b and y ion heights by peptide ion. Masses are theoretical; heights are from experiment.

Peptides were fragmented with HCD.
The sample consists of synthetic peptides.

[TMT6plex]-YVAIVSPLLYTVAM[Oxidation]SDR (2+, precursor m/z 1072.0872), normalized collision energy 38
175.119[44] (y1), 290.146[9] (y2),
377.178[8] (y3), 393.234[91] (b1),
492.302[65] (b2), 563.339[100] (b3),
595.250[1] (y5), 676.423[60] (b4),
775.492[35] (b5), 862.524[22] (b6),
1185.745[3] (b9), 1281.651[1] (y11),
1348.808[1] (b10), 1368.683[2] (y12)

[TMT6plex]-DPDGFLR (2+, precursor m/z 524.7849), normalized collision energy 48
175.119[100] (y1), 288.203[7] (y2),
345.197[83] (b1), 435.271[2] (y3),
442.250[8] (b2), 492.293[70] (y4),
557.277[32] (b3), 607.320[4] (y5),
614.298[36] (b4), 704.373[34] (y6),
761.367[7] (b5)

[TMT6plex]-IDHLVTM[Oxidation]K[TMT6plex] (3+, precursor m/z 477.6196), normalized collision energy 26
262.159[4] (y2^2), 298.174[59] (b3^2),
312.683[25] (y3^2), 354.716[100] (b4^2),
362.217[8] (y4^2), 376.276[21] (y1),
404.250[41] (b5^2), 418.759[4] (y5^2),
454.774[11] (b6^2), 458.281[14] (b2),
487.289[1] (y6^2), 523.311[23] (y2),
528.292[4] (b7^2), 595.340[90] (b3),
624.359[85] (y3), 708.424[23] (b4),
723.427[30] (y4), 807.493[8] (b5),
836.511[1] (y5)

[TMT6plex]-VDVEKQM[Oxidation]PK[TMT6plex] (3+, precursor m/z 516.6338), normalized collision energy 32
237.168[12] (y2^2), 310.686[5] (y3^2),
329.239[2] (b1), 374.715[5] (y4^2),
376.276[31] (y1), 400.739[2] (b5^2),
438.762[8] (y5^2), 444.266[16] (b2),
464.769[19] (b6^2), 473.328[100] (y2),
503.284[2] (y6^2), 538.286[19] (b7^2),
543.334[11] (b3), 552.818[4] (y7^2),
620.364[12] (y3), 672.377[27] (b4),
748.422[3] (y4), 800.472[25] (b5)

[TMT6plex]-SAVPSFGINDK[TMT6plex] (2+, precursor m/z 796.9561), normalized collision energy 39
317.202[23] (b1), 376.276[63] (y1),
388.239[100] (b2), 487.308[90] (b3),
491.303[9] (y2), 553.806[3] (y8^2),
584.361[2] (b4), 605.346[22] (y3),
671.393[6] (b5), 718.430[6] (y4),
775.451[16] (y5), 818.461[4] (b6),
875.482[5] (b7), 922.520[9] (y6),
988.567[3] (b8), 1009.552[7] (y7),
1102.609[1] (b9), 1106.604[67] (y8),
1205.673[4] (y9), 1217.636[6] (b10),
1276.710[3] (y10)